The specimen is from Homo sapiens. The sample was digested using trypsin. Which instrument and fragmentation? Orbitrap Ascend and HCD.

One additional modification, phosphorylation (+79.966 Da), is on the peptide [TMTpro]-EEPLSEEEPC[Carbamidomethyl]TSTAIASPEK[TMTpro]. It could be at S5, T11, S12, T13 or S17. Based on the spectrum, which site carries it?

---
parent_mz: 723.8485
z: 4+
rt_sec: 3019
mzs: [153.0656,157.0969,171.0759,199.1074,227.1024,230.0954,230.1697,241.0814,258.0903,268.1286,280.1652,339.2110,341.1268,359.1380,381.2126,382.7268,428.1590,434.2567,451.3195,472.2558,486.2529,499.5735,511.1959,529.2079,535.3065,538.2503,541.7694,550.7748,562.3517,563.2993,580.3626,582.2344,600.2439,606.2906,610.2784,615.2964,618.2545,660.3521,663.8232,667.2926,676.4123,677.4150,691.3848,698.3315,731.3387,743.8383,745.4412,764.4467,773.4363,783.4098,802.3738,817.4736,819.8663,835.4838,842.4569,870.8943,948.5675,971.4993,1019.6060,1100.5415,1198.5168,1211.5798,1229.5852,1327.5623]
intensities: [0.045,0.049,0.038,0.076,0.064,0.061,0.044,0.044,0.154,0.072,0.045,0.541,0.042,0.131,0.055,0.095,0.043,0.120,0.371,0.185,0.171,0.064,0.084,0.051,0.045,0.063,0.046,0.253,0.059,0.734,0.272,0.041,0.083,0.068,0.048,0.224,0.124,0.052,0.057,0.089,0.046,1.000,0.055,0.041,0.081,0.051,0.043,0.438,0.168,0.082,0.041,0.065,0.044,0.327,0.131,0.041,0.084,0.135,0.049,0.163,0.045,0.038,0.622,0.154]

Modified at S5: [TMTpro]-EEPLS[Phospho]EEEPC[Carbamidomethyl]TSTAIASPEK[TMTpro]. There is a fit between y(12)(2+) at 783.4098, b(7) at 1198.5168 and b(8) at 1327.5623 and S5, and none between y(12)(2+) at 783.4098, b(7) at 1198.5168 and b(8) at 1327.5623 and T11. Checked against y(12)(2+) at 783.4098, b(7) at 1198.5168 and b(8) at 1327.5623: S5 fits, no fit for S12. With the modification on S5 there is a fit to y(12)(2+) at 783.4098, b(7) at 1198.5168 and b(8) at 1327.5623; with it on T13 there is not.

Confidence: very strong, 99%
Fragment matches:
mz,ion
199.1074,int(EP-CO)
227.1024,int(EP)
230.0954,int(PC[Carbamidomethyl]-CO)
258.0903,int(PC[Carbamidomethyl])
339.2110,y(3)(2+)
341.1268,int(PC[Carbamidomethyl]T-H2O)
359.1380,int(PC[Carbamidomethyl]T)
382.7268,y(4)(2+)
434.2567,b(1)
451.3195,y(1)
535.3065,a(2)
562.3517,y(2)-H2O
563.2993,b(2)
580.3626,y(2)
618.2545,int(PC[Carbamidomethyl]TSTA)
660.3521,b(3)
677.4150,y(3)
745.4412,a(4)
764.4467,y(4)
773.4363,b(4)
783.4098,y(12)(2+)
817.4736,y(5)-H2O
835.4838,y(5)
842.4569,b(5)-H3PO4
948.5675,y(6)
971.4993,b(6)-H3PO4
1019.6060,y(7)
1100.5415,b(7)-H3PO4
1198.5168,b(7)
1229.5852,b(8)-H3PO4
1327.5623,b(8)